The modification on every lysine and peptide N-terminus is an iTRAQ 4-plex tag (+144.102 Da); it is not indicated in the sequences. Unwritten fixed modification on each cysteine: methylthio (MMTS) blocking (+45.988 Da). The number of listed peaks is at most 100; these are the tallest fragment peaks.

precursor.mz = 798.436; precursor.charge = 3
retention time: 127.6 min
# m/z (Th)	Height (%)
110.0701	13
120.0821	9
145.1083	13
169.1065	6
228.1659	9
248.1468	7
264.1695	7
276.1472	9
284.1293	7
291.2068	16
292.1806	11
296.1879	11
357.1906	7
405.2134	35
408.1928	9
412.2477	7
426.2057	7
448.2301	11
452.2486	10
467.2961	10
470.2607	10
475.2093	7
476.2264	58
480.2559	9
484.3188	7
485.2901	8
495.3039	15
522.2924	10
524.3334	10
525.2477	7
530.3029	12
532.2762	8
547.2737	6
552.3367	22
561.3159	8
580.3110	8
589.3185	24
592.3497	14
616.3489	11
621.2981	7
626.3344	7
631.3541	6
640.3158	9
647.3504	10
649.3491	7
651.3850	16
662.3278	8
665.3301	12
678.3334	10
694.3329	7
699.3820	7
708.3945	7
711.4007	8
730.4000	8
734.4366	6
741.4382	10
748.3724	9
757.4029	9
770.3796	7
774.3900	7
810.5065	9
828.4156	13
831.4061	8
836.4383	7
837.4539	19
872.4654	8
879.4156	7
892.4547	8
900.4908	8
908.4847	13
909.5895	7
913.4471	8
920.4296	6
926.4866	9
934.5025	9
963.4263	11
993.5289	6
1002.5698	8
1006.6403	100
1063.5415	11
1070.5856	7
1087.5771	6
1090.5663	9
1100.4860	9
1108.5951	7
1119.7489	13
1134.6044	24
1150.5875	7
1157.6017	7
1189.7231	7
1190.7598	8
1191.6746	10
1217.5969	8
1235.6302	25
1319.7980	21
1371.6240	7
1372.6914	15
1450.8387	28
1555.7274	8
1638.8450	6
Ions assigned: y5 = 734.4366, y7 +AE = 934.5025, y8 +E = 1063.5415, y8²⁺ = 532.2762, y9 +A = 1134.6044, y10 +T = 1235.6302, y11 +H = 1372.6914, y14²⁺ +DAI = 836.4383, b1 +F = 292.1806, b3 +LF = 552.3367, b6 +VAD = 837.4539, b7 +A = 908.4847, b12²⁺ = 730.4000, y4-NH3 = 616.3489, y11-NH3²⁺ = 678.3334, a3 = 524.3334, immonium H = 110.0701, immonium F = 120.0821, tag ion = 145.1083
Assignment: FLFVADAIHTAEAETGERK
Confidence: 0.99
PTMs: only the fixed ones; Intensity explained: 21%; Bonds covered: 11 of 18; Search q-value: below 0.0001; Residues the ladder does not order: L2-F3, V4-A5, A13-E14, T15-K19
Likely co-fragmented peptide: MEALPVVVQPVLR [z=2] - b3 = 476.2264, y8 = 909.5895, y9 = 1006.6403, y11 = 1190.7598, y12 = 1319.7980

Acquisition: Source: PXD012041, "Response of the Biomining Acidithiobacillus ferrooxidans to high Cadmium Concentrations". The material is from Acidithiobacillus ferrooxidans ATCC 53993. Proteolysis: trypsin. Recorded on TripleTOF 5600.